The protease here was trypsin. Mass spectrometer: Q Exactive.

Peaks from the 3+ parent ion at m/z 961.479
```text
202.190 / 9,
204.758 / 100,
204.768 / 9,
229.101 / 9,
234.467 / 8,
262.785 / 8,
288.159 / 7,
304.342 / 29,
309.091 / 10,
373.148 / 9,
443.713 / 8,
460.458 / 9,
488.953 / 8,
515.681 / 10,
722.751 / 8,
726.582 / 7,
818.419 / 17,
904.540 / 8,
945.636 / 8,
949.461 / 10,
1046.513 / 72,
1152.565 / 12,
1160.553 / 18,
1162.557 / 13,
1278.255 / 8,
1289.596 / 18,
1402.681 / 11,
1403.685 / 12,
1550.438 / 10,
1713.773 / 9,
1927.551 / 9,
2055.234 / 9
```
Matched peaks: y7 at 818.419, y8 +M at 949.461, y9 +P at 1046.513, y10 +N at 1160.553, y11 +E at 1289.596, y12 +I at 1402.681, b11 at 1152.565, y12 isotope at 1403.685
Call: LGDPSEFGHLVQSIIENPMMNGEVIR
Posterior probability: 90%
Runners-up: none
Modifications: none
Molecular formula: C125H200N34O40S2
Monoisotopic mass: 2881.4102 Da
Backbone bonds with an ion: 7 of 25
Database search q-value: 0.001
Neutral mass: 2881.415 Da